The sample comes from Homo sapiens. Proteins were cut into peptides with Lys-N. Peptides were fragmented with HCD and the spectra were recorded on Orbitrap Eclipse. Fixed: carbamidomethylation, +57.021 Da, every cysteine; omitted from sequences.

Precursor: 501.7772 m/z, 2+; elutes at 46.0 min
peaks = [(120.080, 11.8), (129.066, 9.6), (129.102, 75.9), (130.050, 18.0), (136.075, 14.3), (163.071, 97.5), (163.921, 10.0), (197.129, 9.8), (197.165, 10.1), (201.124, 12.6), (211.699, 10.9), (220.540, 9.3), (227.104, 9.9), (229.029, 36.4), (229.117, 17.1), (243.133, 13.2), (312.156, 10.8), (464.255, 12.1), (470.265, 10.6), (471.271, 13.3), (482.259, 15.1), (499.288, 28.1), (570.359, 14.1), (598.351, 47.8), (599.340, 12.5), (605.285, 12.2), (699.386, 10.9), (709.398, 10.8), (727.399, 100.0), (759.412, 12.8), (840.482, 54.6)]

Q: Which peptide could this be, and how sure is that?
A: KELQVELSG
Assignment confidence: confident, 99%
Other possibilities: nothing close

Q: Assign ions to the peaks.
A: y(2)+ +SG 163.071, b(4)+ 499.288, b(5)+ +V 598.351, b(6)+ +E 727.399, b(7)+ +L 840.482, b(8)++ +S 464.255, b(4)-NH3+ 482.259, b(6)-H2O+ 709.398, a(5)+ 570.359, LS internal 201.124, VE internal 229.117, EL internal 243.133